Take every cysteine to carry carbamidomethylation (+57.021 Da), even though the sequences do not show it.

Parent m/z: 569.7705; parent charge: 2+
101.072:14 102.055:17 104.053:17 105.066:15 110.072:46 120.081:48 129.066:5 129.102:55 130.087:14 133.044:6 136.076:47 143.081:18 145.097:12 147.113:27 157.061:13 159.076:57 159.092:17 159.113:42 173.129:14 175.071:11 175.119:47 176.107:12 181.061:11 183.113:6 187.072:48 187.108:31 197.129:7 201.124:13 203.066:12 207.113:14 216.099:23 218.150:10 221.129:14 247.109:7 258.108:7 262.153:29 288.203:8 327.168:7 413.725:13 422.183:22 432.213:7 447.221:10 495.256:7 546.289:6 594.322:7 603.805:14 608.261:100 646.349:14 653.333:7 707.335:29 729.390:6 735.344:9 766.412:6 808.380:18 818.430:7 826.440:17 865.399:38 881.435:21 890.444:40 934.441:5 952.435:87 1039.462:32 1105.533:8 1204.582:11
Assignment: VSSGTVWCSR - 0.99
Modified residues: only the fixed ones
Precursor mass error: +2.4 ppm
Explained intensity: 38%
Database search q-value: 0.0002
From protein: Uncharacterized protein (Tb10.61.0160, Q387Q4)
Precursor neutral mass: 1137.526 Da
Residues whose order the peaks leave open: none
Identified fragments: {"y4": 608.261, "y8": 952.435, "y1": 175.119, "a2": 159.113, "y7": 865.399, "y9": 1039.462, "b2": 187.108, "y5": 707.335, "y2": 262.153, "y3": 422.183, "y6": 808.380, "W immonium": 159.092, "b5": 432.213, "C(cam) immonium": 133.044}

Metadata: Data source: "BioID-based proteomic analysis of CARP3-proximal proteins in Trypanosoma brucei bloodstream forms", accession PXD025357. The biological source of the sample is Trypanosoma brucei. Experimental condition: material: cells; time: bloodstream form. The protein sample was treated with trypsin for digestion. The measurements were made on Q Exactive. Fragment peaks have been charge-reduced to 1+ wherever their charge could be determined.